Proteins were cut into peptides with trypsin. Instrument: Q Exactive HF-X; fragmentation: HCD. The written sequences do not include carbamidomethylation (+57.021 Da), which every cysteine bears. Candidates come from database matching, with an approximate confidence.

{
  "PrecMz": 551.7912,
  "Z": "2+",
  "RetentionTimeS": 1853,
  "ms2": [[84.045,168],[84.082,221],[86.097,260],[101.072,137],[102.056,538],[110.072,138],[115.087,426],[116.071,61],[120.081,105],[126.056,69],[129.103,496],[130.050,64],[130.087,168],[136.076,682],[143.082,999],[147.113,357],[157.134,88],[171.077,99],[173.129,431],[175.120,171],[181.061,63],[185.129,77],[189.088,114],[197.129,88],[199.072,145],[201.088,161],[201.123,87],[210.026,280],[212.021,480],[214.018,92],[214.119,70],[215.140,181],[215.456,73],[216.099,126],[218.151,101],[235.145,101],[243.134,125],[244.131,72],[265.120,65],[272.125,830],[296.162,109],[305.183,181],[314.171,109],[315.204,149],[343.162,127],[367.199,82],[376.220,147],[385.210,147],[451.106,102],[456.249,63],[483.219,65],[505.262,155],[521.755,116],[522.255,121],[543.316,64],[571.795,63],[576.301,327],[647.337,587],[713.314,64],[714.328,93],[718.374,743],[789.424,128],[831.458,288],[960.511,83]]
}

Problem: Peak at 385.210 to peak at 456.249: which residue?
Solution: A residue mass of 71.037, that of alanine (A), matches the observed gap of 71.039.

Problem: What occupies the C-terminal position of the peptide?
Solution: K = lysine.

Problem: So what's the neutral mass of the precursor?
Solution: By the relation M = (m/z − 1.00728) × 2, M is 1101.568 Da.

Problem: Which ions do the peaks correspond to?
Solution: y1 +K at 147.113, y2 +A at 218.151, y3 +S at 305.183, y4 +A at 376.220, y5 +E at 505.262, y6 +A at 576.301, y7 +A at 647.337, y8 +A at 718.374, y9 +L at 831.458, y10 +E at 960.511, b2 +AA at 143.082, b3 +E at 272.125, b4 +L at 385.210, b5 +A at 456.249, y1-H2O at 129.103, y1-NH3 at 130.087, y2-NH3 at 201.123, b4-H2O at 367.199, a2 at 115.087, a3 at 244.131, int(LA-CO) at 157.134, int(LA) at 185.129, int(AE) at 201.088, int(AAA) at 214.119, int(EL-CO) at 215.140, int(EL) at 243.134, int(AEL-H2O) at 296.162, int(AEL) at 314.171, int(AAAE) at 343.162, immonium E-H2O at 84.045, immonium K-NH3 at 84.082, immonium L/I at 86.097, immonium E at 102.056

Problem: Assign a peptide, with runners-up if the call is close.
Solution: AAELAAAEASAK
Probability: 99%

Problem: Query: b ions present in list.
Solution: b2, b3, b4 and b5.

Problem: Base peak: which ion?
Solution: At m/z 143.082 the ion is b2, which denotes the first 2 residues (AA), charge 1+.